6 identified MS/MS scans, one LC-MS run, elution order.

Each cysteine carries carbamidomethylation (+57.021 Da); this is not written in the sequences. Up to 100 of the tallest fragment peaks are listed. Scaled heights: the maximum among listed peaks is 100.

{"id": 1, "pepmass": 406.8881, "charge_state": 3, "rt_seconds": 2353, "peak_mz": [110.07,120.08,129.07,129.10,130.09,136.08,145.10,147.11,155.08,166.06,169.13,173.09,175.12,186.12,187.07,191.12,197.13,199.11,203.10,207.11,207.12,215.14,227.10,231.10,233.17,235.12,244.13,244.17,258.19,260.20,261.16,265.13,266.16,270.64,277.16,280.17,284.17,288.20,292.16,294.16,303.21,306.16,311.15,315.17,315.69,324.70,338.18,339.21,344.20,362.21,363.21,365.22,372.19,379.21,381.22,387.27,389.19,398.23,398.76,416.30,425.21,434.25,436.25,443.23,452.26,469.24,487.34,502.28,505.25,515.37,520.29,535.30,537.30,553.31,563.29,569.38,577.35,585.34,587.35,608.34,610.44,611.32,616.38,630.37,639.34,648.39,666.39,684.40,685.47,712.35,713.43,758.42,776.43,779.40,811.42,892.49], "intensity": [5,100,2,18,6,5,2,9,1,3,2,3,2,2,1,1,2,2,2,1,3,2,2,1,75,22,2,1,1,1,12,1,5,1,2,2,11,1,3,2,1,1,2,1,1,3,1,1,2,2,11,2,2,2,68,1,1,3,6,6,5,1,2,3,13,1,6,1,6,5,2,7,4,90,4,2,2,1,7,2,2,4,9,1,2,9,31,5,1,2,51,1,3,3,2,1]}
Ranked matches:
* AGGKEPAATAAFK	95%
Modifications: none | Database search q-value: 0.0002
Peak identities: immonium F 120.08; b2 129.07; y1-H2O 129.10; y1-NH3 130.09; y1 147.11; AAT internal 244.13; b6++ 270.64; y2-NH3 277.16; GKE internal 315.17; y3 365.22; GGKE internal 372.19; b5-H2O 425.21; y4 436.25; b5 443.23; y5 537.30; y6 608.34; b7 611.32; y8-H2O 758.42; y8 776.43

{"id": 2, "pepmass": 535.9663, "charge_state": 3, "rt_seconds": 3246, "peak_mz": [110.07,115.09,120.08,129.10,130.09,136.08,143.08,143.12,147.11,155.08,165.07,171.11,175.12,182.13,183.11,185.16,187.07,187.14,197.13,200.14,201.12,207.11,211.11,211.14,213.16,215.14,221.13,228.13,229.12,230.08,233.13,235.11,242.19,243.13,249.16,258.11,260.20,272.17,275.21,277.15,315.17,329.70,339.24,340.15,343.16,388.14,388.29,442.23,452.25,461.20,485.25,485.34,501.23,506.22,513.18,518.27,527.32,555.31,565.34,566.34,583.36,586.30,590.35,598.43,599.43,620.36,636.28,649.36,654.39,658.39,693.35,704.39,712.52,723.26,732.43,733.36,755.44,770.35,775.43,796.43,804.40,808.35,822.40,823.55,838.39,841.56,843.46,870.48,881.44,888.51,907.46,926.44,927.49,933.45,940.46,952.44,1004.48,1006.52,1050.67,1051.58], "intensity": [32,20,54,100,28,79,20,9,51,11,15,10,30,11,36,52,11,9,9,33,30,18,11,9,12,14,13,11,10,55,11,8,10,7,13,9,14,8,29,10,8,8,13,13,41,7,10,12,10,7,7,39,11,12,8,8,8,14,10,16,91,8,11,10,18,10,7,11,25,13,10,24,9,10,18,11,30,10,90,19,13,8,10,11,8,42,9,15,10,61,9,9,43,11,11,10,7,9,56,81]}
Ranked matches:
* VIDNIYIANSDLKK	99%
Modifications: none | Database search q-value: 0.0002
Peak identities: y1-H2O 129.10; y1-NH3 130.09; immonium Y 136.08; y1 147.11; a2 185.16; b2 213.16; y2 275.21; IDN internal 343.16; ANSD internal 388.14; y3 388.29; b4 442.23; DNIY internal 506.22; b5 555.31; y5 590.35; y6 704.39; y7 775.43; y8 888.51; y9 1051.58

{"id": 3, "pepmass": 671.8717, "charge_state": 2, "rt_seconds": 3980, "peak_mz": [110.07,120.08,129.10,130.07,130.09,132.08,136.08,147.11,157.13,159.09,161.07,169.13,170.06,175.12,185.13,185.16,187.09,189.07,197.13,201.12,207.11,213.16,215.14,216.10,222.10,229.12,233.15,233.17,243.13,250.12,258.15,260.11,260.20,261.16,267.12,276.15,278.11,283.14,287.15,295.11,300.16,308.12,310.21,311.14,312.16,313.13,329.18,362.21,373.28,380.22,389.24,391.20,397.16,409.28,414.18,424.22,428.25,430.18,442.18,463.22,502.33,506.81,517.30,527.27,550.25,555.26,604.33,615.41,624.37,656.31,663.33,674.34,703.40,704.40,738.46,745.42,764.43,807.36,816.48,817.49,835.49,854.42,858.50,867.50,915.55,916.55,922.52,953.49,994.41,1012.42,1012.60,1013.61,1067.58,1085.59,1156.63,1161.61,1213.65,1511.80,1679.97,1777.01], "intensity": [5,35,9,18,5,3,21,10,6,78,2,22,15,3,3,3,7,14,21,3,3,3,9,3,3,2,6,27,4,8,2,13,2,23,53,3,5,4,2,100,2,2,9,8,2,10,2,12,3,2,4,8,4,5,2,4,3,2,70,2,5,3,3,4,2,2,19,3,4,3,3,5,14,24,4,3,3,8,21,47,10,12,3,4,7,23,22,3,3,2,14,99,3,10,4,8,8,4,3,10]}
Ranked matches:
* GSWPVIVSQLEK	99%
Modifications: none | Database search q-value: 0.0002
Peak identities: y1-H2O 129.10; y1-NH3 130.09; y1 147.11; immonium W 159.09; y2-H2O 258.15; y2 276.15; b3-H2O 313.13; y3 389.24; y9++ 506.81; y4 517.30; y5 604.33; y6 703.40; y7 816.48; y8 915.55; y9 1012.60

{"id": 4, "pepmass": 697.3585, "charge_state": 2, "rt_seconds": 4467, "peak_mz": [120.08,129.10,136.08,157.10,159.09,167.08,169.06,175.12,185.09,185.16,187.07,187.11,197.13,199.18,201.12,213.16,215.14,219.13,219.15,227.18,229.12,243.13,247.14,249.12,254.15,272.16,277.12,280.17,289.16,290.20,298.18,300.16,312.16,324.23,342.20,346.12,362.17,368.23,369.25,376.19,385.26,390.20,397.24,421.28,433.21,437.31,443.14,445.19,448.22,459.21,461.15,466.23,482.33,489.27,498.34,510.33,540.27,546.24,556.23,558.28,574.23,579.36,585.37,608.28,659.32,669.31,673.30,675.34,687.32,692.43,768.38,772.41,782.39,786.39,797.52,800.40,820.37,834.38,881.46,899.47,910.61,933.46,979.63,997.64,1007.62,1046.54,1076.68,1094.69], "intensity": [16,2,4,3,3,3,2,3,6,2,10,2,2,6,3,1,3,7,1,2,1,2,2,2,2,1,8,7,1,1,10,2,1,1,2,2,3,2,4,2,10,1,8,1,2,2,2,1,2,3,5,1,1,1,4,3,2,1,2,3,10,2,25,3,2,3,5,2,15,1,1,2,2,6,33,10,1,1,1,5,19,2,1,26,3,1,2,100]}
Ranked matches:
* IIDSEEIVFELS	95%
Modifications: none | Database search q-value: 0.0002
Peak identities: immonium F 120.08; a2 199.18; y2-H2O 201.12; y2 219.13; b2 227.18; b3 342.20; b5-H2O 540.27; b5 558.28; a6 659.32; b6-H2O 669.31; b6 687.32; a7 772.41; b7-H2O 782.39; b7 800.40; b8-H2O 881.46; b8 899.47; b9 1046.54

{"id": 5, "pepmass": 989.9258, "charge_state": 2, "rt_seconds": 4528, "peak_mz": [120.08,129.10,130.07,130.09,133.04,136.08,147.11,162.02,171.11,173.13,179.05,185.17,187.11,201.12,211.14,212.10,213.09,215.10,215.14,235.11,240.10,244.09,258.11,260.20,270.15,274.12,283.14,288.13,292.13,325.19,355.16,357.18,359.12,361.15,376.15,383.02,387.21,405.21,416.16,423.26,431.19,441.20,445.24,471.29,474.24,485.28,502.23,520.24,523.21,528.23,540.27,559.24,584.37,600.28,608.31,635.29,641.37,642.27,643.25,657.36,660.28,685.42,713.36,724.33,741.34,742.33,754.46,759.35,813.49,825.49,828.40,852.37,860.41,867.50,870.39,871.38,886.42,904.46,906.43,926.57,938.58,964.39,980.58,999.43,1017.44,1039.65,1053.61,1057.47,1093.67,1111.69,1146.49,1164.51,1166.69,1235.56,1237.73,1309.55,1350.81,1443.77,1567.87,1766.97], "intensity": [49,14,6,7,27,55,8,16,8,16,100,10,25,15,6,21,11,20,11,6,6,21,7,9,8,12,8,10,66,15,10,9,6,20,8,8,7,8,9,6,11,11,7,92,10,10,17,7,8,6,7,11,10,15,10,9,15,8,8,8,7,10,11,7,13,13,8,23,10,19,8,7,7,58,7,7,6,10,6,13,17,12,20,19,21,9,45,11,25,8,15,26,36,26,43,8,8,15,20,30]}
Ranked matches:
* SLTDENVEEFYSCLLC	99%
Modifications: only the fixed ones | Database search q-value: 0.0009
Peak identities: immonium F 120.08; immonium C(cam) 133.04; immonium Y 136.08; a2 173.13; y1 179.05; b2 201.12; y2-H2O 274.12; y2 292.13; DEN internal 359.12; SCL internal 361.15; y3-H2O 387.21; y3 405.21; SCLL internal 474.24; b5-H2O 528.23; b6-H2O 642.27; b6-NH3 643.25; b6 660.28; b7-H2O 741.34; b7-NH3 742.33; b7 759.35; b8-H2O 870.39; b8-NH3 871.38; b9-H2O 999.43; b9 1017.44; b10-H2O 1146.49; b10 1164.51; b11-H2O 1309.55

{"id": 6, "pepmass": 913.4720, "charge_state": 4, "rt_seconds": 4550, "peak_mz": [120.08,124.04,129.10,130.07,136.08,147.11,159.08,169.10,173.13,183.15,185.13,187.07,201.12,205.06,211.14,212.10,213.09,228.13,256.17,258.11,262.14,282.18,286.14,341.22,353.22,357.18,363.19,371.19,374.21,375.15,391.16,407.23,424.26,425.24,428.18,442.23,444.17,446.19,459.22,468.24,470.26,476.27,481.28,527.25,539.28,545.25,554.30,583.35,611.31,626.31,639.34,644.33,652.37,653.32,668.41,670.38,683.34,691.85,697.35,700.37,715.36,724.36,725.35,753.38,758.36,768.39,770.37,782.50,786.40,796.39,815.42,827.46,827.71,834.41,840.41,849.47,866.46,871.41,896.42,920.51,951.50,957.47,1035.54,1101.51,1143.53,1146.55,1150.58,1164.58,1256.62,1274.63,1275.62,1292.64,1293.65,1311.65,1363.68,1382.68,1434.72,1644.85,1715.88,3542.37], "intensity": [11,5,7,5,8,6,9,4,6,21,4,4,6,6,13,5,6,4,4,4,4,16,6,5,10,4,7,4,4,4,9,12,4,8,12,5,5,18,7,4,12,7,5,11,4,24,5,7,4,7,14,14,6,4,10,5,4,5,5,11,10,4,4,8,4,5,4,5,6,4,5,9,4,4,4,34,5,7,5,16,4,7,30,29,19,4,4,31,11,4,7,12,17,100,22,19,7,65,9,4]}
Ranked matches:
* SADTAVVAAGNPNNLVDALAAAPLAAQEDAPIYLTDK	99%
Modifications: none | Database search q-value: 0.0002
Peak identities: y1-H2O 129.10; immonium Y 136.08; y1 147.11; AP internal 169.10; PL-CO internal 183.15; AL internal 185.13; AD internal 187.07; PL internal 211.14; NP internal 212.10; NL internal 228.13; ALA internal 256.17; QE internal 258.11; y2 262.14; APL internal 282.18; VDA internal 286.14; AVVA internal 341.22; AAPL internal 353.22; y3 363.19; DALA internal 371.19; PIY internal 374.21; b4 375.15; y7++ 425.24; b5-H2O 428.18; NLVD internal 442.23; AQED internal 444.17; b5 446.19; y4 476.27; PLAAQ internal 481.28; b6-H2O 527.25; b6 545.25; b7-H2O 626.31; y5 639.34; b7 644.33; PNNLVD internal 653.32; b8-H2O 697.35; b8 715.36; b9-H2O 768.39; b9 786.40; y7 849.47; y8 920.51; b11 957.47; y9 1035.54; y10 1164.58; y11-H2O 1274.63; y11-NH3 1275.62; y11 1292.64; y12 1363.68; y13 1434.72; y15 1644.85; y16 1715.88

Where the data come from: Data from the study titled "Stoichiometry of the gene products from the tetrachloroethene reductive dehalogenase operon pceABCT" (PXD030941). Enzyme: trypsin. The instrument was Orbitrap Exploris 480.